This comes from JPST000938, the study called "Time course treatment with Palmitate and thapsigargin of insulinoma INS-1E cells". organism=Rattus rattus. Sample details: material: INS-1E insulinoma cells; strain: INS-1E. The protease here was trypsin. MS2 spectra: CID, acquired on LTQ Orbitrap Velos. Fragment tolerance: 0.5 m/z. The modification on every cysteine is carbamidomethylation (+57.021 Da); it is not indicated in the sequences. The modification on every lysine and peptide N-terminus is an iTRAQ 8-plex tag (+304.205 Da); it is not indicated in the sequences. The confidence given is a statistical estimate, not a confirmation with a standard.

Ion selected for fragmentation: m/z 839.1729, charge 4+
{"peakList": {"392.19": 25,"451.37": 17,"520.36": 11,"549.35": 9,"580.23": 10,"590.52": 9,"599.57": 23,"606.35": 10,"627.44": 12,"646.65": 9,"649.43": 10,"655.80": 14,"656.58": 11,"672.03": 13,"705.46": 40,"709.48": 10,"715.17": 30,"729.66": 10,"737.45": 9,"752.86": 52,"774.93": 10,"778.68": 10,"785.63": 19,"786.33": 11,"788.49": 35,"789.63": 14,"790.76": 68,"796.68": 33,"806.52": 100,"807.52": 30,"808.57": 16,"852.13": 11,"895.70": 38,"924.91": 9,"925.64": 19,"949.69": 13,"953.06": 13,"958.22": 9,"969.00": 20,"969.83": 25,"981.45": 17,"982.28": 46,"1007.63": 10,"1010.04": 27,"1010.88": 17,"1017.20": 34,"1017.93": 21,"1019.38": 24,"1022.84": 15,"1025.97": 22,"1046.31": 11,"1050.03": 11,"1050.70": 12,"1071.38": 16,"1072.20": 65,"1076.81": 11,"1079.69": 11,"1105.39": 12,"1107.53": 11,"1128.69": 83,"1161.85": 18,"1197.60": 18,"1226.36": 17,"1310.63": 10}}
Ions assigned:
mz,ion
1022.84,y11(2+)
549.35,b2 +ED
606.35,b3 +G
705.46,b4 +V
806.52,b5 +T
1050.70,b7 +PF
1197.60,b8 +M(ox)
1310.63,b9 +I
729.66,b10(2+) +F
1019.38,b12(2+) +FK
1076.81,b13(2+) +D
1105.39,b14(2+) +G
1161.85,b15(2+) +L
788.49,b5-H2O
1226.36,y14(2+) or b16(2+)
789.63,b5-H2O 13C
807.52,b5 13C
Best candidate: EDGVTPFM(ox)IFFKDGLEM(diox)EKC
How sure: leaning, 75%
Runners-up: EDGVTP(ox)FMIFFKDGLEM(diox)EKC, doubtful, 10%
The site of the modification is ambiguous.
Measured neutral mass: 3352.662 Da